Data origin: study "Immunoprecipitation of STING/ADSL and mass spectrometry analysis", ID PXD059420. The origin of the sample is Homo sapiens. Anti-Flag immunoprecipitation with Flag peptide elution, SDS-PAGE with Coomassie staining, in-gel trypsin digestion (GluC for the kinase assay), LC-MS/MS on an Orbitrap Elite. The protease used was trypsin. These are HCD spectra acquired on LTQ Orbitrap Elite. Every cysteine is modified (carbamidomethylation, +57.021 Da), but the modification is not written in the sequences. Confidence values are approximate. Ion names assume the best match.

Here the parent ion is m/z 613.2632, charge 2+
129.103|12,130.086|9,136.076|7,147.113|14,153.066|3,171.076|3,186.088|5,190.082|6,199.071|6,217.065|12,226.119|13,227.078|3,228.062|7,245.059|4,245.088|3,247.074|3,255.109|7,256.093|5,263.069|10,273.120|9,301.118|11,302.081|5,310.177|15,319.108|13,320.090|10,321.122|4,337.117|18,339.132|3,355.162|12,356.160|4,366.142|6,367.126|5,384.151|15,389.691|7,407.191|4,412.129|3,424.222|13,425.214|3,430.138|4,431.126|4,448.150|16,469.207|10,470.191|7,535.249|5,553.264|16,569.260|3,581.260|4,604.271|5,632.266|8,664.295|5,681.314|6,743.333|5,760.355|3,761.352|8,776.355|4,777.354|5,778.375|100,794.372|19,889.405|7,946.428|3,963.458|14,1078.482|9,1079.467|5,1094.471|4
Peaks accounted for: 129.103 (y1-18), 130.086 (y1-17), 136.076 (Imm-Y), 147.113 (y1), 186.088 (internal GQ), 199.071 (b2-64), 226.119 (internal QP), 245.059 (b2-18), 256.093 (b3-64), 263.069 (b2), 302.081 (b3-18), 310.177 (y2), 320.090 (b3), 355.162 (internal PQE), 384.151 (b4-64), 389.691 (y6^2), 407.191 (y3-17), 424.222 (y3), 430.138 (b4-18), 431.126 (b4-17), 448.150 (b4), 469.207 (internal PQEN), 535.249 (y4-18), 553.264 (y4), 581.260 (prec-64^2), 632.266 (internal PQENY), 664.295 (y5-17), 681.314 (y5), 760.355 (y6-18), 761.352 (y6-17), 778.375 (y6), 889.405 (y7-17), 946.428 (y8-17), 963.458 (y8), 1078.482 (y9)
Sequences that fit:
1. M(ox)N(deam)GQPQENYK, probability 99%
Modifications: oxidation on M1 and deamidation on N2
Formula: C50H76N14O20S
Calculated monoisotopic mass: 1224.5081 Da
Bonds covered: 9 of 9
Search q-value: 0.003
Order not fixed by the main ion series: none